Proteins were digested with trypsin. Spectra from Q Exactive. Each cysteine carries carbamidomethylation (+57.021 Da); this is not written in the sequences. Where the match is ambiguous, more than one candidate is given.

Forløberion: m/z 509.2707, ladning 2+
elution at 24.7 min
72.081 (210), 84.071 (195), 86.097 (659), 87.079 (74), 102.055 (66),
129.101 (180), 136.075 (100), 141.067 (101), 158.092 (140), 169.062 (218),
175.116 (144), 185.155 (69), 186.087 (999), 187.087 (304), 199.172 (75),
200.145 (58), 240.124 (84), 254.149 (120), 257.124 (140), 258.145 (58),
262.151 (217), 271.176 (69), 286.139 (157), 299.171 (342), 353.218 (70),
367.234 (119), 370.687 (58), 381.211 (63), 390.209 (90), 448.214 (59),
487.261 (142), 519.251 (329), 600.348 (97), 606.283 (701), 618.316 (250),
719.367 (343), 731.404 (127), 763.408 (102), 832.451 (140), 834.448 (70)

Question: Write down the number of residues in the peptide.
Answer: 9 residues.

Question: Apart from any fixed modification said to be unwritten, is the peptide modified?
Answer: No modification to report.

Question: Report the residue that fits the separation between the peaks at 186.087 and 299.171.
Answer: Subtraction gives 113.084, which matches the residue mass of leucine or isoleucine (L/I) (113.084).

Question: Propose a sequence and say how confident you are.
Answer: ANLLSESQR, 0.99

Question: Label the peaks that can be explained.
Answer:
86.097,imm L/I
102.055,imm E
158.092,a(2)
169.062,b(2)-NH3
175.116,y(1)
186.087,b(2)
271.176,a(3)
299.171,b(3)
390.209,y(3)
519.251,y(4)
606.283,y(5)
719.367,y(6)
832.451,y(7)